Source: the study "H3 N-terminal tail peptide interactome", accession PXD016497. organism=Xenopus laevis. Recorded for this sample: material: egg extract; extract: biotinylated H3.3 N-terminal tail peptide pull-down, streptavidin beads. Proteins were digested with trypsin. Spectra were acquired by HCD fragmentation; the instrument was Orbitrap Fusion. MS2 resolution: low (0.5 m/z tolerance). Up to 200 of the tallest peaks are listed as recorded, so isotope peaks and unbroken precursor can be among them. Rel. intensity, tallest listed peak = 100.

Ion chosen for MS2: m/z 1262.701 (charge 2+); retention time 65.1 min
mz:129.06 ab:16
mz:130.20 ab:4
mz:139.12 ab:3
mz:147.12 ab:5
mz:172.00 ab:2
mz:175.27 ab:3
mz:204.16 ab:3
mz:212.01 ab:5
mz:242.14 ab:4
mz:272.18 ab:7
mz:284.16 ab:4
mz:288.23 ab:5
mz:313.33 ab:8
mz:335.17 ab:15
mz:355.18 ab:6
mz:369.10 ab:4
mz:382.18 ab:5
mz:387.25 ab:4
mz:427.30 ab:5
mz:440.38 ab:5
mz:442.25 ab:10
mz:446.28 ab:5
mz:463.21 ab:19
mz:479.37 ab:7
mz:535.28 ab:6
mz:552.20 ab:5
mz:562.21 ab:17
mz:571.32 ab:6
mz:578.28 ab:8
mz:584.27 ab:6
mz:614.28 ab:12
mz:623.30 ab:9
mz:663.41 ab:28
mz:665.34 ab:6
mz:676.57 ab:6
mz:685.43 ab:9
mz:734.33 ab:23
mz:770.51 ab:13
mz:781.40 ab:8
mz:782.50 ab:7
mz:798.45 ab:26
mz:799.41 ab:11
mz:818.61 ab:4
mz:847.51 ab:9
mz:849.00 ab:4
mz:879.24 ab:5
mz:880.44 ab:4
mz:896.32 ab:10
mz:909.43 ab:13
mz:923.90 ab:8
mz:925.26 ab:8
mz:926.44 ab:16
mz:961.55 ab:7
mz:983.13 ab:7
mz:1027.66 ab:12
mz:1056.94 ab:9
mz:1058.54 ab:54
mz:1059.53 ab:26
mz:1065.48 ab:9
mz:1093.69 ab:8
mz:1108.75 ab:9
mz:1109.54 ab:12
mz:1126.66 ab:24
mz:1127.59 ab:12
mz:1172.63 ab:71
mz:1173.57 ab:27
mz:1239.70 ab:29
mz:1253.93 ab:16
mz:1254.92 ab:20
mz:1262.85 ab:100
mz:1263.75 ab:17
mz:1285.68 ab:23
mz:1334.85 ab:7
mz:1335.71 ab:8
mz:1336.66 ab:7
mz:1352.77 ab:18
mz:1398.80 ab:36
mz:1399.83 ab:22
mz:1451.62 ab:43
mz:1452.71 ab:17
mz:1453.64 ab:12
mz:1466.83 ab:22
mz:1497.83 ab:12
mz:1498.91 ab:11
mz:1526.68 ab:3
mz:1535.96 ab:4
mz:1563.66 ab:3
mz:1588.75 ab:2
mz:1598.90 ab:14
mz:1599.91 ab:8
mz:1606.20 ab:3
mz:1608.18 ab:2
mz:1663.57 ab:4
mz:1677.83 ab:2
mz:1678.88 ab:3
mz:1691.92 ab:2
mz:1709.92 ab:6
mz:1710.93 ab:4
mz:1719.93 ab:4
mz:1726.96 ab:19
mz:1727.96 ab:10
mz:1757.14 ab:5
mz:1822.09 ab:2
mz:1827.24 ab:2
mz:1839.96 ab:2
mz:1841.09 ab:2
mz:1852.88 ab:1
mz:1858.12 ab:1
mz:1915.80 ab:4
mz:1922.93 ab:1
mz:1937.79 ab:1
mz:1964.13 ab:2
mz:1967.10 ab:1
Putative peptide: ALKEENIQTVLINPNIATVQTSK
Assignment confidence: 99%
Also possible: none
Modifications: none
Calculated monoisotopic mass: 2523.3908 Da
Residues the ladder does not order: A1-K3, T21-S22
Fragment annotation: y1 147.12; y3 335.17; y4 463.21; y5 562.21; y6 663.41; y7 734.33; y8 847.51; y9 961.55; y10 1058.54; y11 1172.63; y12 1285.68; y13 1398.80; y14 1497.83; y15 1598.90; y16 1726.96; y17 1839.96; b3 313.33; b4 442.25; b5 571.32; b6 685.43; b7 798.45; b8 926.44; b9 1027.66; b10 1126.66; b11 1239.70; b12 1352.77; b13 1466.83; b15 1677.83; y1-H2O 129.06; y4-NH3 446.28; y16-NH3 1709.92; y17-H2O 1822.09; b7-NH3 781.40; b8-NH3 909.43; b10-NH3 1109.54; b12-H2O 1334.85; b12-NH3 1335.71; a7 770.51; a14 1535.96; prec-H2O^2 1253.93; b7 iso1 799.41; y10 iso1 1059.53; b10 iso1 1127.59; y11 iso1 1173.57; b12-NH3 iso1 1336.66; y13 iso1 1399.83; y14 iso1 1498.91; y15 iso1 1599.91; y16-NH3 iso1 1710.93; y16 iso1 1727.96; y17 iso1 1841.09